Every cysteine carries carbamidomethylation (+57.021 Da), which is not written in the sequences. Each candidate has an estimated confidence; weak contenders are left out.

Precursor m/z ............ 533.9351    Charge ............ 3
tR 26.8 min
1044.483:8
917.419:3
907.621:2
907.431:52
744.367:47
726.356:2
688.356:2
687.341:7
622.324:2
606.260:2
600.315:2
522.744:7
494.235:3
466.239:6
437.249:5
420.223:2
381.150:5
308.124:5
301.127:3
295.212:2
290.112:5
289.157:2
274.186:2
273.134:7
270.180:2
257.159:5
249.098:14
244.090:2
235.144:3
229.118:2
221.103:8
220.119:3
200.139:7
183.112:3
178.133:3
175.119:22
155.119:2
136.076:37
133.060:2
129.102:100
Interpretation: AKLDQHYGSYYVR
Chance of being right: 98%
Mods: none
Theoretical neutral mass: 1598.7841 Da
Precursor mass error: -0.4 ppm
Cleavages seen: 9 of 12
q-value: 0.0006
Protein match: Homoserine dehydrogenase (SAMN04488557_1552, A0A1I7NCB0)
Precursor neutral mass: 1598.783 Da
Order taken from the database: A1-K2, L3-Q5
Peak labels: y1 175.12, y2 274.19, y3 437.25, y4 600.32, y5 687.34, y6 744.37, y7 907.43, y8 1044.48, y8++ 522.74, b2 200.14, y2-NH3 257.16, y3-NH3 420.22, y6-H2O 726.36, b2-NH3 183.11, b3-H2O 295.21, internal LD 229.12, internal DQ 244.09, internal HY-CO 273.13, internal YGS-H2O 290.11, internal HY 301.13, internal YGS 308.12, internal DQH 381.15, internal LDQH 494.24, immonium Y 136.08

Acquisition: The specimen is from Hyphomicrobium sp. MC8b. Differential label-free shotgun proteomics of the unsequenced dichloromethane-degrading bacterium Hyphomicrobium sp. MC8b grown with dichloromethane or methanol as sole carbon source (five biological replicates each in the study), searched against a pan-proteome database of 13 Hyphomicrobium genomes. The aim was to identify proteins needed for dichloromethane degradation, notably the DcmA dehalogenase. Sample details: strain: MC8b; material: cells; medium: mineral minimal medium; time: exponential phase; genome: PRJEB40967. Proteolytic enzyme: trypsin. Acquisition was done on Q Exactive HF.